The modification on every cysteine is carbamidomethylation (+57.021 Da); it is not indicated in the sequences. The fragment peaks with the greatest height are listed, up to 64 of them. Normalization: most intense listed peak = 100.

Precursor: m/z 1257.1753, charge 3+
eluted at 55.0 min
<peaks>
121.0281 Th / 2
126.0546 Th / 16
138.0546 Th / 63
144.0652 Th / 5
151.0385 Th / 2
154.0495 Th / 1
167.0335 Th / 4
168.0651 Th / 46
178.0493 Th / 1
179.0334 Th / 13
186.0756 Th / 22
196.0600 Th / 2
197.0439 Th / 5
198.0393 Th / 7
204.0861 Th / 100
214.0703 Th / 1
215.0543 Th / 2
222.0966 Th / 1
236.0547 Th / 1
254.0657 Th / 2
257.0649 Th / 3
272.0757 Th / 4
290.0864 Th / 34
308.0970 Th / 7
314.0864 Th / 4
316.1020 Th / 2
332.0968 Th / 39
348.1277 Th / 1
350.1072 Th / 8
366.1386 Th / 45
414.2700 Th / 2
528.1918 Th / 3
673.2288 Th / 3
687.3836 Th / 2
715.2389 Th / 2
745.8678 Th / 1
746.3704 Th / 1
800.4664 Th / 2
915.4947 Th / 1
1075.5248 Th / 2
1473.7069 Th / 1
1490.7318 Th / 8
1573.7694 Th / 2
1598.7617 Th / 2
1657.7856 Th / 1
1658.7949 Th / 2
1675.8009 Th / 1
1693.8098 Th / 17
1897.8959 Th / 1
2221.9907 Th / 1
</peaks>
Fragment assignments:
414.2700,y4
687.3836,y6
800.4664,y7
915.4947,y8
1075.5248,y9
138.0546,ox HexNAc fragment
144.0652,ox HexNAc fragment
168.0651,ox HexNAc-2H2O
186.0756,ox HexNAc-H2O
204.0861,ox HexNAc
290.0864,ox NeuGc-H2O
308.0970,ox NeuGc
366.1386,ox HexHexNAc
528.1918,ox Hex2HexNAc
745.8678,Y0++
1490.7318,Y0
1693.8098,Y1
746.3704,Y0++ iso1
Rank 1: N(HexNAc5Hex4NeuGc2)STLCDLCIGPLK selected as M+1 - 90%
Modified residues: an N-glycan of composition HexNAc5Hex4NeuGc2 on N1; Calculated mass: 3767.5157 Da; Explained intensity: 72%; Bonds covered: 5 of 12; Observed mass: 3768.504 Da (M+1 peak); Stretches of unproven order: N1-L4, C8-I9, G10-K13

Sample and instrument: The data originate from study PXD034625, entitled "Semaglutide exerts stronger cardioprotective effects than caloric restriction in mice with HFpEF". The sample was taken from Mus musculus. Sample details: material: blood plasma. The proteins had been digested by trypsin. Fragmentation was carried out by HCD.